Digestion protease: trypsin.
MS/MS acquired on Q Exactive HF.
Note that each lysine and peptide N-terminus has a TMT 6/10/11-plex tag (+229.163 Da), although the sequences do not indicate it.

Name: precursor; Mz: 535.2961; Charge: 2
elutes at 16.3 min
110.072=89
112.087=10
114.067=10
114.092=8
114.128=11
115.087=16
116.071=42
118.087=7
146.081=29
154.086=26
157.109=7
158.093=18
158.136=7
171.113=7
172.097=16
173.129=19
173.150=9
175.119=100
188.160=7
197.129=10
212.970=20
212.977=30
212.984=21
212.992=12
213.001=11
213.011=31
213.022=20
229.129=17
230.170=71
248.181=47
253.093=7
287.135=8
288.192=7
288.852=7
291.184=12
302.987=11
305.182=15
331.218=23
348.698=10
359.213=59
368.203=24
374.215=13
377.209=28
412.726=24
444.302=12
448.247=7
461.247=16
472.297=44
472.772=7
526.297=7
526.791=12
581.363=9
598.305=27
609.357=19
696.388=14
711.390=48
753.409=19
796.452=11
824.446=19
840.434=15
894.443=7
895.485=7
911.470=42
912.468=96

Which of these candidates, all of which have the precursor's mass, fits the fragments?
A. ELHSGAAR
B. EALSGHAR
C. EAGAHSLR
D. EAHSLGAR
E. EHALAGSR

Final answer: A, ELHSGAAR. In terms of matched b and y ions, the counts are 16 for A, 7 for B, 6 for C, 7 for D and 5 for E.

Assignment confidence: firm, 99%
Assigned peaks: 175.119 y1, 374.215 y4, 461.247 y5, 598.305 y6, 711.390 y7, 359.213 b1, 472.297 b2, 609.357 b3, 696.388 b4, 348.698 b4 2+, 753.409 b5, 377.209 b5 2+, 824.446 b6, 412.726 b6 2+, 895.485 b7, 448.247 b7 2+, 157.109 y1-H2O, 158.093 y1-NH3, 229.129 y2-NH3, 368.203 b5-H2O 2+, 331.218 a1, 444.302 a2, 581.363 a3, 796.452 a6, 526.297 p-H2O 2+, 526.791 p-NH3 2+, 287.135 int SGAA, 110.072 immonium H, 112.087 immonium R-NH3, 230.170 tag ion